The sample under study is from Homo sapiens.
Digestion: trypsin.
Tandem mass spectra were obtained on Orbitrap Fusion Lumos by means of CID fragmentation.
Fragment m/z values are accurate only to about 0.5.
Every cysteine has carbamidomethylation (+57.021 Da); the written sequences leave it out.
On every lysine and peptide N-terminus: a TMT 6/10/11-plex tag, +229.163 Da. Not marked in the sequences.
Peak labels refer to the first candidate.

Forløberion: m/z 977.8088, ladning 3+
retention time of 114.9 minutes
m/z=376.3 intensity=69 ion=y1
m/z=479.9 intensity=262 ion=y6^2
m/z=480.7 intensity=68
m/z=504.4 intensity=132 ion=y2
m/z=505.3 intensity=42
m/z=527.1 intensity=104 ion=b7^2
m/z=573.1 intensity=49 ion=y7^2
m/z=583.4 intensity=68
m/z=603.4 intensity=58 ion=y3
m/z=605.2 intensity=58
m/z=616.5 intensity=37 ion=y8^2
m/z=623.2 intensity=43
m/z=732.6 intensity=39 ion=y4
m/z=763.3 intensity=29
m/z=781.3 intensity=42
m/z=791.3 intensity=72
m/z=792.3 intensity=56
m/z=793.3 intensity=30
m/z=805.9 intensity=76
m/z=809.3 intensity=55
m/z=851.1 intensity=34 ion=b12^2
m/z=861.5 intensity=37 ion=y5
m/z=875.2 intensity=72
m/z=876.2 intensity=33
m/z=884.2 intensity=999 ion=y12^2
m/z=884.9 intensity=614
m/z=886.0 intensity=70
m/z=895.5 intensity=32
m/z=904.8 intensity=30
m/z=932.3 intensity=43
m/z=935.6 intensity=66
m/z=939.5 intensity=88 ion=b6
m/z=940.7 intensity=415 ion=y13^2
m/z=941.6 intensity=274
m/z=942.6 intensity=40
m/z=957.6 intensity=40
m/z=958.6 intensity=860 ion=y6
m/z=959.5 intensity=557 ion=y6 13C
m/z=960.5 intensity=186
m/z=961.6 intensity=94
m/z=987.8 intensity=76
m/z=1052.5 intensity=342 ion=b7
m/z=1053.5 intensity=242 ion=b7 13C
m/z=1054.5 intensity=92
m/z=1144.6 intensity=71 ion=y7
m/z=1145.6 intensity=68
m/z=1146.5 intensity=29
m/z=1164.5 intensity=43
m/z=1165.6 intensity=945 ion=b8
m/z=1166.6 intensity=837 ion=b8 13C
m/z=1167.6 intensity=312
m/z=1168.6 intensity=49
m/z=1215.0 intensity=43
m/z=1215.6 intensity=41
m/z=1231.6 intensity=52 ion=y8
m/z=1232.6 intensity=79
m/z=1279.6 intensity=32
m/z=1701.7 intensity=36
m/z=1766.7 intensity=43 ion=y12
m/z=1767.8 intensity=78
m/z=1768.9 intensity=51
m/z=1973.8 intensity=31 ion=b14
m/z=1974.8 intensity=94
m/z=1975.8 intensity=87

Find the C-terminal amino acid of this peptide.
Residue: lysine (K).

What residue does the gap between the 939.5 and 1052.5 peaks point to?
Gap 113.0: leucine or isoleucine (L/I), residue mass 113.1.

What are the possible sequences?
STDYDQILPDCYSWPEEVQK, secure

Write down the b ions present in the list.
b6, b7, b8, b12 and b14.

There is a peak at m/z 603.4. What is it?
Peak at m/z 603.4, assigned y3: the last 3 residues (VQK), charge 1+.